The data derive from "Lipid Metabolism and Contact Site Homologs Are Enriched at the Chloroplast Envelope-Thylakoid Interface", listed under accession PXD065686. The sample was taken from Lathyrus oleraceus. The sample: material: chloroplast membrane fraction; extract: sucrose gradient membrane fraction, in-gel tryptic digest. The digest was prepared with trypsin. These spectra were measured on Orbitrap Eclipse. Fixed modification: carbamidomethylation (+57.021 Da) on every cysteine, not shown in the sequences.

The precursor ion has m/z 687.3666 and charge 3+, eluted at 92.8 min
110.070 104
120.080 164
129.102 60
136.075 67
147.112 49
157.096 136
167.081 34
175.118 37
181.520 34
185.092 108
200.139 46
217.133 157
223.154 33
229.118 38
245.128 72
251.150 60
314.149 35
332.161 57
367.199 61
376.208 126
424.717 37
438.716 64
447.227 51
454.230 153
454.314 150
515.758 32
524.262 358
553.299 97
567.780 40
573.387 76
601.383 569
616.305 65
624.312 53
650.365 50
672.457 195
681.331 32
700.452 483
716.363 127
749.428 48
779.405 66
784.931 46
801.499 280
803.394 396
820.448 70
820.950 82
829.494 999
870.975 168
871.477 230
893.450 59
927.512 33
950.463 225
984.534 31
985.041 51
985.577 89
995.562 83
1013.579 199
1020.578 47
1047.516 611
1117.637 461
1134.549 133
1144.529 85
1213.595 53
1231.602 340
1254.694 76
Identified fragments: imm(F) = 120.080 | y1-H2O+ = 129.102 | imm(Y) = 136.075 | y1+ = 147.112 | internal PS-CO = 157.096 | internal PS-H2O = 167.081 | internal PS = 185.092 | internal PF-CO = 217.133 | internal VE = 229.118 | internal PF = 245.128 | internal SPF-H2O = 314.149 | internal SPF = 332.161 | y3+ = 367.199 | y4+ = 454.230 | b4+ = 454.314 | y9++ = 524.262 | y5+ = 553.299 | y10++ = 567.780 | a5+ = 573.387 | b5+ = 601.383 | y11++ = 616.305 | a6+ = 672.457 | b6+ = 700.452 | y6+ = 716.363 | a7+ = 801.499 | y7+ = 803.394 | b7+ = 829.494 | y8+ = 950.463 | b9-H2O+ = 995.562 | b9+ = 1013.579 | y9+ = 1047.516 | y10+ = 1134.549 | y11-H2O+ = 1213.595 | y11+ = 1231.602
Top hit: RIALFVEPSPFSYVSGYK
Probability: 99%
Mods: none
Formula: C99H146N22O26
Calculated monoisotopic mass: 2059.0779 Da
Bond coverage: 13 of 17
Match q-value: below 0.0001
Taxon: Pisum sativum
Residues the ladder does not order: R1-L4, G16-Y17